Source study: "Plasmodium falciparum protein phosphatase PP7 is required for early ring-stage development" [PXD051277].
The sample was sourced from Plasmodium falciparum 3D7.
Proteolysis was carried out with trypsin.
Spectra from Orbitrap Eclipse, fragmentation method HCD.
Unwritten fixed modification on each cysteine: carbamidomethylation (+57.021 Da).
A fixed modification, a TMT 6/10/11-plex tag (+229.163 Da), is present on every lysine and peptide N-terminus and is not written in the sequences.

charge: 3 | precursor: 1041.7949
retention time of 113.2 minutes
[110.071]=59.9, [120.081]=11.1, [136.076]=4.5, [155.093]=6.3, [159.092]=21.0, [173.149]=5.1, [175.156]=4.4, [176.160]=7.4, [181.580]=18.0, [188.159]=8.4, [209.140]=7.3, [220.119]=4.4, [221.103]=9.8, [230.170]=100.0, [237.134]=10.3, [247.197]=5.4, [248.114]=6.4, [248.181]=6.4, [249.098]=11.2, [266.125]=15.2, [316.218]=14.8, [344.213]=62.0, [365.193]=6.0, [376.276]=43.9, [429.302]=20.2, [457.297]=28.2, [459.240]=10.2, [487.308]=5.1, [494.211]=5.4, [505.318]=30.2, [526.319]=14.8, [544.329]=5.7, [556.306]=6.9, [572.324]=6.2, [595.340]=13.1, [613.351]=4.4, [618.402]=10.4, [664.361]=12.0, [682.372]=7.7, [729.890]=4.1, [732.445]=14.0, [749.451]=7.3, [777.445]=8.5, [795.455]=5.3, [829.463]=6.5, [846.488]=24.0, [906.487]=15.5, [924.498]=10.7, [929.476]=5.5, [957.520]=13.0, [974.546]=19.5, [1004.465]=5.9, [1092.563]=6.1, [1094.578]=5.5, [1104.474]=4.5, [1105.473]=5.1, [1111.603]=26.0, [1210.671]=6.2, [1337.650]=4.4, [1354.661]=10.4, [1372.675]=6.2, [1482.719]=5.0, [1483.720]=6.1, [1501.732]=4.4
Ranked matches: none found